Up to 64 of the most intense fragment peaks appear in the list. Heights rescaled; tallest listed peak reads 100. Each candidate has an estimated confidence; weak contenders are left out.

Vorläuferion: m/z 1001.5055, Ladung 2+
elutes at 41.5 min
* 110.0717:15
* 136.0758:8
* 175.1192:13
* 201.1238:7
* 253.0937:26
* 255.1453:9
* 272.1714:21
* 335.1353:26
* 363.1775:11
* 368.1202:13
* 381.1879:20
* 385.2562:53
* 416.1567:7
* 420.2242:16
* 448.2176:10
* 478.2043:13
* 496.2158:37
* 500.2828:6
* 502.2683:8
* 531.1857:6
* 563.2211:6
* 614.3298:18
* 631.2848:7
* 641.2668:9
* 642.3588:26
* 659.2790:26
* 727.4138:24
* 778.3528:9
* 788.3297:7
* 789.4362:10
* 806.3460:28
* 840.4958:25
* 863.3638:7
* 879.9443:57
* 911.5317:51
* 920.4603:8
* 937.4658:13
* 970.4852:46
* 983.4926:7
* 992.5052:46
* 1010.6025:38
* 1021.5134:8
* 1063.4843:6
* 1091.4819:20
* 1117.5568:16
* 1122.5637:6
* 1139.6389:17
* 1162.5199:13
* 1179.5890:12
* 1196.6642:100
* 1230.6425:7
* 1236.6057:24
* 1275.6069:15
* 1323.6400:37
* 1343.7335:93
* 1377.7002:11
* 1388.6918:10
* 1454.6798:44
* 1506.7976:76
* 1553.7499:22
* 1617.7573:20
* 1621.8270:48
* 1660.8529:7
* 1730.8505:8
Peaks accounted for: y1 at 175.1192, y2 at 272.1714, y3 at 385.2562, y4 at 500.2828, y5 at 614.3298, y6 at 727.4138, y7 at 840.4958, y8 at 911.5317, y9 at 1010.6025, y10 at 1139.6389, y11 at 1196.6642, y12 at 1343.7335, y13 at 1506.7976, y14 at 1621.8270, y15²⁺ at 879.9443, y16²⁺ at 937.4658, b3 at 381.1879, b4 at 496.2158, b5 at 659.2790, b6 at 806.3460, b7 at 863.3638, b9 at 1091.4819, b10 at 1162.5199, b11 at 1275.6069, b12 at 1388.6918, b14 at 1617.7573, b15 at 1730.8505, y2-NH3 at 255.1453, b3-H2O at 363.1775, b4-H2O at 478.2043, b5-H2O at 641.2668, b6-H2O at 788.3297, a5 at 631.2848, a6 at 778.3528, a9 at 1063.4843, precursor-H2O²⁺ at 992.5052, internal DH at 253.0937, internal DHD at 368.1202, internal HDY at 416.1567, internal DHDY at 531.1857, imm. H at 110.0717, imm. Y at 136.0758
Peptide matches:
1. KDHDYFGEVALLNDLPR (very strong)
Molecular formula: C90H136N24O28; Calculated monoisotopic mass: 2000.9956 Da; Error: +0.4 ppm; Explained intensity: 74%; Cleavages seen: 16 of 16; From protein: cAMP-dependent protein kinase regulatory subunit (BCY1, P07278); Species: Saccharomyces cerevisiae; Precursor neutral mass: 2000.996 Da; Cleavage: one end was not made by the enzyme; Order not shown by the fragments: none

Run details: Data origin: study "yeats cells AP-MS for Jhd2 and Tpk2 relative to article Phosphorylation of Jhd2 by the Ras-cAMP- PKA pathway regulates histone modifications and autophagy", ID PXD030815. The sample was prepared from Saccharomyces cerevisiae. Protein cleavage by trypsin. Spectra were acquired by HCD fragmentation; the instrument was Q Exactive HF.